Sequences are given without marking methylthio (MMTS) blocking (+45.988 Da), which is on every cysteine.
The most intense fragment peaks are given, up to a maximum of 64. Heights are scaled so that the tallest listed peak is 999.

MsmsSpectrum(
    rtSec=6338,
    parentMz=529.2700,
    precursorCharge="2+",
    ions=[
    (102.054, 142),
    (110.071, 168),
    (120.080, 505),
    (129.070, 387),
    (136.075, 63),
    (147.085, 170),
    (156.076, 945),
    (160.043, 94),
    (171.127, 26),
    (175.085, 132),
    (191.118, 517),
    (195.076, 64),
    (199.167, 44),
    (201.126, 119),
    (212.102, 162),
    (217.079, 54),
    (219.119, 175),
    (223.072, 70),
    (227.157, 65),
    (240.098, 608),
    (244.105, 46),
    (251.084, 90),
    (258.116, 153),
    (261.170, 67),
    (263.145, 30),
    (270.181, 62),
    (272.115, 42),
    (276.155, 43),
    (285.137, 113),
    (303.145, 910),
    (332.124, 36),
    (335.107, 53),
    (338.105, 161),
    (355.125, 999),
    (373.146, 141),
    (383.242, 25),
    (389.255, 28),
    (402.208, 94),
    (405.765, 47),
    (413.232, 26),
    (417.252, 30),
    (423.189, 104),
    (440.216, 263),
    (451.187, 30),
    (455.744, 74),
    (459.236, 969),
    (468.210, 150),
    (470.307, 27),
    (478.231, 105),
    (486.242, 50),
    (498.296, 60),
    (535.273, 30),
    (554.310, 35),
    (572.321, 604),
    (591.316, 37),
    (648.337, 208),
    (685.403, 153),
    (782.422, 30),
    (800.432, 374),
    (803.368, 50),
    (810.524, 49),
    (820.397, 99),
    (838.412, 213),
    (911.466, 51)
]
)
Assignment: EQDLLGVFH
Est. probability: 99%
Precursor error: +1.4 ppm
Explained intensity: 61%
Backbone bonds with an ion: 7 of 8
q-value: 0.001
Protein match: 10 kDa heat shock protein, mitochondrial (HPBE_LOCUS7352, A0A183FJW3)
Protein's organism: Heligmosomoides polygyrus
Residues the ladder does not order: E1-Q2
Identified fragments:
102.05,a1
110.07,H immonium
120.08,F immonium
156.08,y1
240.10,b2-H2O
270.18,int LGV
285.14,y2-H2O
303.15,y2
355.13,b3-H2O
402.21,y3
417.25,int LGVF
455.74,y8-H2O 2+
459.24,y4
468.21,b4-H2O
572.32,y5
685.40,y6
782.42,y7-H2O
800.43,y7
911.47,y8-NH3

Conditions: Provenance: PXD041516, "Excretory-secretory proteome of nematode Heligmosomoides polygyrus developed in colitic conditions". The sample was sourced from Heligmosomoides polygyrus bakeri. Conditions of this sample: material: excretory-secretory products; time: L4 stage (6 days post infection). Proteins were digested with trypsin. Mass spectrometer: LTQ Orbitrap Elite.